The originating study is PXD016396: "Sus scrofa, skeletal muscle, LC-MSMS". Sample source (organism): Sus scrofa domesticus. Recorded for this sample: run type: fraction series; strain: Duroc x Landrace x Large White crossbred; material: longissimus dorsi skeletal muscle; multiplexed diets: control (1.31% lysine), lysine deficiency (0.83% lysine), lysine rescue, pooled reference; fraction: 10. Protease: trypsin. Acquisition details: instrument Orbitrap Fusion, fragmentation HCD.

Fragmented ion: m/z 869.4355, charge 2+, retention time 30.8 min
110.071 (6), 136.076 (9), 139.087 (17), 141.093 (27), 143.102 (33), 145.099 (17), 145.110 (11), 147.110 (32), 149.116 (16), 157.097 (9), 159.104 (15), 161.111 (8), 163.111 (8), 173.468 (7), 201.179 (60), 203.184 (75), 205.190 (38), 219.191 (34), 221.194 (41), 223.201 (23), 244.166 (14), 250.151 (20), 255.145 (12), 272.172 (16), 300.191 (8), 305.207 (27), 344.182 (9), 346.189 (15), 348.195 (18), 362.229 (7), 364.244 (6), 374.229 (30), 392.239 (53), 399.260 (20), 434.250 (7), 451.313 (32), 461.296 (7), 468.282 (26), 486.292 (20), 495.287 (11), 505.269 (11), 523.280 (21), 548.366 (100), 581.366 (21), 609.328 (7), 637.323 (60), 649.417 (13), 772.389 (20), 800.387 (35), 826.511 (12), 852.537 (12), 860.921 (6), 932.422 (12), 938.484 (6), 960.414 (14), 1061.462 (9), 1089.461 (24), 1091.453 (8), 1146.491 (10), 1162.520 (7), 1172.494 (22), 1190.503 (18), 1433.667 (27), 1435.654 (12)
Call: [+304.2054]-SMNYC[+57.0215]ETPK[+304.2054] (0.99)
Chemical formula: C60[13C]14H120N18[15N]2O23S2
Monoisotopic mass: 1736.8687 Da
Bond coverage: 8 of 8
Precursor neutral mass: 1736.856 Da
Fragment annotation:
mz,ion
136.076,imm(Y)
364.244,a1
392.239,b1
451.313,y1
495.287,a2
505.269,b2-H2O
523.280,b2
548.366,y2
609.328,a3
637.323,b3
649.417,y3
772.389,a4
800.387,b4
860.921,precursor-NH3++
932.422,a5
938.484,y5
960.414,b5
1061.462,a6
1089.461,b6
1172.494,b7-H2O
1190.503,b7